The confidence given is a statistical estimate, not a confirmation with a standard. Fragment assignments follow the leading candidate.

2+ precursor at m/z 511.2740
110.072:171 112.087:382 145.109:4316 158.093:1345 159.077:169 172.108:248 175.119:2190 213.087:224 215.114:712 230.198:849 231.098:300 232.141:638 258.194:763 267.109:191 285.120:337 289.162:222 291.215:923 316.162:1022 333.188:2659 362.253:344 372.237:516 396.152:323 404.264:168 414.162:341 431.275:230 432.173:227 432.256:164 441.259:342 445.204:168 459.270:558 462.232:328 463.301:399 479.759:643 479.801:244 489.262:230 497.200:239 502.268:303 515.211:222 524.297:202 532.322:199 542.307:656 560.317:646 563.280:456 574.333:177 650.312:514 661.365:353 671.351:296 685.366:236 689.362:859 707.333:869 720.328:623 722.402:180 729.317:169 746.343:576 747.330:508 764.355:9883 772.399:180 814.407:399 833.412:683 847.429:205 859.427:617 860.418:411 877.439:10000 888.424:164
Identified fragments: 175.12 -> y1; 232.14 -> y2; 333.19 -> y3; 462.23 -> y4; 563.28 -> y5; 650.31 -> y6; 707.33 -> y7; 764.36 -> y8; 258.19 -> b1; 372.24 -> b3; 459.27 -> b4; 560.32 -> b5; 689.36 -> b6; 847.43 -> b8; 158.09 -> y1-NH3; 215.11 -> y2-NH3; 316.16 -> y3-NH3; 445.20 -> y4-NH3; 746.34 -> y8-H2O; 747.33 -> y8-NH3; 441.26 -> b4-H2O; 542.31 -> b5-H2O; 671.35 -> b6-H2O; 772.40 -> b7-H2O; 230.20 -> a1; 431.28 -> a4; 532.32 -> a5; 661.37 -> a6; 502.27 -> prec-H2O++; 159.08 -> int(TG); 213.09 -> int(TE-H2O); 231.10 -> int(TE); 112.09 -> imm R-NH3; 145.11 -> whole tag
Best hit: [+144.1021]-IGGSTETGR (confidence 99%)
Modified residues: an iTRAQ 4-plex tag on the N-terminus | Formula: C38[13C]3H72N13[15N]O16 | Calculated monoisotopic mass: 1020.5322 Da | Mass error: +1.2 ppm | Share of listed intensity explained: 64% | Bond coverage: 8 of 8 | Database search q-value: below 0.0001 | Source protein: Dolichyl-diphosphooligosaccharide--protein glycosyltransferase subunit STT3A (Stt3a, P46978) | Position in protein: 602-610 | Observed mass: 1020.533 Da | Residues whose order the peaks leave open: none

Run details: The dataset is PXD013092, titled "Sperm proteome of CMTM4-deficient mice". The sample derives from Mus musculus. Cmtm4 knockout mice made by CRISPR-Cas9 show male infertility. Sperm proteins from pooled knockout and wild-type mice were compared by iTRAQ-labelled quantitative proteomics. Sample conditions: material: sperm; itraq mix: Cmtm4 knockout and wild type. Proteins were proteolysed with trypsin. Tandem mass spectra were obtained on Q Exactive.